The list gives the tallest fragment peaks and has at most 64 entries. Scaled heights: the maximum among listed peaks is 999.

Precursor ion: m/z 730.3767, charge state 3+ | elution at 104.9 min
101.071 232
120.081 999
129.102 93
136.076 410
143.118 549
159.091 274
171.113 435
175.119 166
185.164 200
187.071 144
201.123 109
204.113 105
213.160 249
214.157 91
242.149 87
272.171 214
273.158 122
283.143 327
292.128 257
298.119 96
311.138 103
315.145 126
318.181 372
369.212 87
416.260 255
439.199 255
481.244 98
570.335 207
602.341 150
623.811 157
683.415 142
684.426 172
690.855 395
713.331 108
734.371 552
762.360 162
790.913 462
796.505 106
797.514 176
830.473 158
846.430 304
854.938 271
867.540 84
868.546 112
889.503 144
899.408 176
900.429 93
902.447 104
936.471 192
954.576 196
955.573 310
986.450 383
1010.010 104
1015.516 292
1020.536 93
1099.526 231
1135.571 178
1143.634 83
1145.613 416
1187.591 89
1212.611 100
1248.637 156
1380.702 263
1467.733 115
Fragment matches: 175.119 y1 +R; 416.260 y4 +AGL; 762.360 y7 +C[+57.0215]AD; 899.408 y8 +H; 986.450 y9 +S; 1099.526 y10 +L; 1212.611 y11 +L; 1380.702 y13 +PA; 690.855 y13++; 1467.733 y14 +S; 734.371 y14++; 790.913 y15++ +I; 854.938 y16++ +Q; 936.471 y17++ +Y; 1010.010 y18++ +F; 171.113 b2 +AV; 318.181 b3 +F; 481.244 b4 +Y; 846.430 y16-NH3++; 143.118 a2; 201.123 internal IS; 214.157 internal QI-CO; 242.149 internal QI; 283.143 internal FY-CO; 292.128 internal YQ; 311.138 internal FY; 369.212 internal ISPA; 439.199 internal FYQ; 101.071 imm Q; 120.081 imm F; 136.076 imm Y
Sequence: AVFYQISPALLSHC[+57.0215]ADAGLR
Confidence in the match: 99%
Bond coverage: 13 of 19 | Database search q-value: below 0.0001 | Observed mass: 2188.108 Da | Residues whose order the peaks leave open: A1-V2, P8-A9, C14-D16, A17-L19
Likely also present: ADEGMSALLAQVPR [z=2] - 187.071 b2; 272.171 y2; 570.335 y5; 683.415 y6; 796.505 y7; 867.540 y8; 954.576 y9

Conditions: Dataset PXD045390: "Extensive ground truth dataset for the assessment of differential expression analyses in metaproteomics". Digestion of the proteins employed trypsin. Spectra from Orbitrap Exploris 480, fragmentation method HCD.